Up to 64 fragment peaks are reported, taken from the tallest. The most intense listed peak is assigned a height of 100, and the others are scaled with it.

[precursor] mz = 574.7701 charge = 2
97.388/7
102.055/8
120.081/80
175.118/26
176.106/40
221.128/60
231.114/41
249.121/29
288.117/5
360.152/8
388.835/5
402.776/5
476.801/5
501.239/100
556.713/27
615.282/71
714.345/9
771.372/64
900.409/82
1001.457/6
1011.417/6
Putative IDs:
* FTEGVNPGGDR (0.99)
Mods: none
Elemental formula: C48H73N15O18
Calculated monoisotopic mass: 1147.5258 Da
Matched intensity: 86%
Backbone bonds with an ion: 7 of 10
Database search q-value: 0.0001
Protein match: Serine/arginine (SR)-type shuttling mRNA binding protein GBP2 (GBP2, P25555)
Species: Saccharomyces cerevisiae
Neutral mass: 1147.526 Da
Fragment matches: 102.055 is immonium E; 120.081 is immonium F; 175.118 is y1+; 221.128 is a2+; 231.114 is b2-H2O+; 249.121 is b2+; 288.117 is int. TEG; 360.152 is b3-H2O+; 501.239 is y5+; 615.282 is y6+; 714.345 is y7+; 771.372 is y8+; 900.409 is y9+; 1001.457 is y10+

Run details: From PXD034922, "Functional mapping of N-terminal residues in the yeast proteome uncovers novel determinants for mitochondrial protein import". The sample was taken from Saccharomyces cerevisiae. The study tests whether N-terminal acetyltransferases NatA, NatB and NatC bind translating ribosomes that make specific sets of proteins, especially mitochondrial precursors for NatC. Protein A-tagged catalytic subunits (Ard1p, Nat3p, Mak3p) were immunoprecipitated by selective translating ribosome affinity purification, with an untagged strain as control. Co-purified proteins were identified by label-free LC-MS/MS in two independent experiments. Peptides were generated by digestion with trypsin. Run on Q Exactive, fragmented with HCD.